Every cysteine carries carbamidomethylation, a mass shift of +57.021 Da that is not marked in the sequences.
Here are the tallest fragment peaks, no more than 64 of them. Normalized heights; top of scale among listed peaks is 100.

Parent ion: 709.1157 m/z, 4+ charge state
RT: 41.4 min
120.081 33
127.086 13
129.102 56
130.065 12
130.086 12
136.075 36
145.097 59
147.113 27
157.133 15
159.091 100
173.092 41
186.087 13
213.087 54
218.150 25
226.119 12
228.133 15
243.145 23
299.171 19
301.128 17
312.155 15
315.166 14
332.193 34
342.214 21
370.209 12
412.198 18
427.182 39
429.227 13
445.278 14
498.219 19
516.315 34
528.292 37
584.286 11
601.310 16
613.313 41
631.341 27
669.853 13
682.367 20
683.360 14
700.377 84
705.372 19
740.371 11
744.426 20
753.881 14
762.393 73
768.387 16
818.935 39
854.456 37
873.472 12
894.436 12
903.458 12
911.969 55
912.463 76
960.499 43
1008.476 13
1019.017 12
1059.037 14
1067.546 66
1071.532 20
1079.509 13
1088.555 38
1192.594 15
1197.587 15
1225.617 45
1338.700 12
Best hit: ATWNKVPDVDAINALHQSELDALNAK
Reliability: 50%
Competing matches: ATWNKVPDVDAINALHQSELDAINAK (50%)
Explained peaks, assuming the first:
120.081 33 "unknown"
127.086 13 "unknown"
129.102 56 "y1-18"
130.065 12 "unknown"
130.086 12 "y1-17"
136.075 36 "unknown"
145.097 59 "a2"
147.113 27 "y1"
157.133 15 "unknown"
159.091 100 "W immonium"
173.092 41 "b2"
186.087 13 "internal-NA"
213.087 54 "internal-PD"
218.150 25 "y2"
226.119 12 "unknown"
228.133 15 "internal-IN"
243.145 23 "internal-NK"
299.171 19 "internal-AIN"
301.128 17 "internal-WN"
312.155 15 "internal-VPD"
315.166 14 "y3-17"
332.193 34 "y3"
342.214 21 "internal-NKV"
370.209 12 "internal-AINA"
412.198 18 "unknown"
427.182 39 "internal-PDVD"
429.227 13 "internal-WNK"
445.278 14 "y4"
498.219 19 "internal-PDVDA"
516.315 34 "y5"
528.292 37 "internal-WNKV"
584.286 11 "b5-17"
601.310 16 "b5"
613.313 41 "y11^2"
631.341 27 "y6"
669.853 13 "y12^2"
682.367 20 "b6-18"
683.360 14 "unknown"
700.377 84 "b6"
705.372 19 "y13^2"
740.371 11 "unknown"
744.426 20 "y7"
753.881 14 "y14-17^2"
762.393 73 "y14^2"
768.387 16 "unknown"
818.935 39 "y15^2"
854.456 37 "y16^2"
873.472 12 "y8"
894.436 12 "unknown"
903.458 12 "y17-17^2"
911.969 55 "y17^2"
912.463 76 "b8"
960.499 43 "y9"
1008.476 13 "unknown"
1019.017 12 "y19^2"
1059.037 14 "y20-17^2"
1067.546 66 "y20^2"
1071.532 20 "y10-17"
1079.509 13 "unknown"
1088.555 38 "y10"
1192.594 15 "unknown"
1197.587 15 "b11"
1225.617 45 "y11"
1338.700 12 "y12"

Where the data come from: Proteins were proteolysed with trypsin. Instrument and fragmentation method: Q Exactive HF, HCD.